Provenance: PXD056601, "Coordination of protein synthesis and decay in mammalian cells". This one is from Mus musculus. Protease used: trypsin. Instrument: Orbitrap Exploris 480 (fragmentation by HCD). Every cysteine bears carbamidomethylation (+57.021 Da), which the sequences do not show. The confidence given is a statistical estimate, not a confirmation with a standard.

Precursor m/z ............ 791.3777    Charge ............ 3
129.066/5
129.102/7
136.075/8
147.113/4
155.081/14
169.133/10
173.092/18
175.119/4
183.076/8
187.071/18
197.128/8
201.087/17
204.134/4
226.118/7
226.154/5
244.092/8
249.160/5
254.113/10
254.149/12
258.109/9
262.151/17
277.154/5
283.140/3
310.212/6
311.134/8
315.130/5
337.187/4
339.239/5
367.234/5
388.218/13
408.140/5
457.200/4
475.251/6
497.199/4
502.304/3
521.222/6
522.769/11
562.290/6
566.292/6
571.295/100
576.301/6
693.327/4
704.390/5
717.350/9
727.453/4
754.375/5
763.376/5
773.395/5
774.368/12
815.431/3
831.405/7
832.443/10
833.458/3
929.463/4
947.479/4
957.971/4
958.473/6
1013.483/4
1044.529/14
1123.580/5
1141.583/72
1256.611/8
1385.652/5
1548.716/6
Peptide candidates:
1. EAAGEGPVLYEDPPDQKTSPSGK - 99%
Mods: none
Monoisotopic mass: 2371.1179 Da
Bonds covered: 16 of 22
Organism: Mus musculus
Neutral mass: 2371.111 Da
Residues whose order the peaks leave open: E1-A2, A3-E5, P7-V8, D15-Q16, P20-S21
Peaks accounted for:
  129.07 int AG
  129.10 y1-H2O
  136.08 Y immonium
  147.11 y1
  155.08 int GP
  169.13 int PV-CO
  173.09 a2
  183.08 b2-H2O
  187.07 int GE
  197.13 int PV
  201.09 b2
  204.13 y2
  244.09 int DQ
  249.16 int LY-CO
  254.11 b3-H2O
  254.15 int GPV
  258.11 int AGE
  277.15 int LY
  310.21 int PVL
  311.13 b4-H2O
  315.13 int AGEG
  367.23 int GPVL
  388.22 y4
  408.14 int YED
  475.25 y5
  497.20 b6-H2O
  521.22 int LYED
  522.77 y10++
  562.29 y11-H2O++
  566.29 int PPDQK
  571.30 y11++
  576.30 y6
  693.33 y13++
  704.39 y7
  815.43 y8-NH3
  831.41 y15++
  929.46 y17++
  947.48 y9
  957.97 y18++
  958.47 y18++ isotope
  1013.48 y19-H2O++
  1044.53 y10
  1123.58 y11-H2O
  1141.58 y11
  1256.61 y12
  1385.65 y13
  1548.72 y14